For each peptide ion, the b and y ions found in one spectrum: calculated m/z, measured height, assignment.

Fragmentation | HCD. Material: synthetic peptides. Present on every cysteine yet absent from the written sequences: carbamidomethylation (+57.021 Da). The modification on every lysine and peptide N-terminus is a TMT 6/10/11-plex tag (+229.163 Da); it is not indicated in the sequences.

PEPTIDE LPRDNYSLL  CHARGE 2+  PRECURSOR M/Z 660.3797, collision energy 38
1188.6575 300 b(8)
1075.5734 1400 b(7)
988.5413 300 b(6)
977.5051 5297 y(8)
825.4780 400 b(5)
711.4351 600 b(4)
596.4081 300 b(3)
594.8323 5297 b(8) 2+
538.2903 9999 b(7) 2+
495.2813 700 y(4)
494.7743 1800 b(6) 2+
440.3070 200 b(2)
413.2426 2600 b(5) 2+
356.2212 8100 b(4) 2+
343.2543 7001 b(1)
332.2180 200 y(3)
245.1860 2500 y(2)
132.1019 1400 y(1)

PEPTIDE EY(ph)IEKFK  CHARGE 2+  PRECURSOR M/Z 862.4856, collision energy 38
1365.7583 500 y(6)
1348.6954 700 b(6)
1201.6270 1200 b(5)
1122.7288 1600 y(5)
1009.6447 1999 y(4)
880.6021 5000 y(3)
844.3691 3899 b(4)
715.3265 1999 b(3)
683.3828 1500 y(6) 2+
674.8514 600 b(6) 2+
602.2424 4099 b(2)
601.3171 1400 b(5) 2+
561.8680 900 y(5) 2+
523.3442 6601 y(2)
505.3260 1300 y(4) 2+
376.2757 9999 y(1)
359.2128 7299 b(1)

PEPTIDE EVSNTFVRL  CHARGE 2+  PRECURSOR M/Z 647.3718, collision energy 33
1006.5406 1817 b(7)
935.5309 3635 y(8)
907.4723 4545 b(6)
836.4625 2727 y(7)
760.4039 6362 b(5)
659.3562 2727 b(4)
581.8245 9999 b(8) 2+
545.3132 909 b(3)
534.3398 909 y(4)
458.2812 2727 b(2)
359.2128 7270 b(1)
288.2030 909 y(2)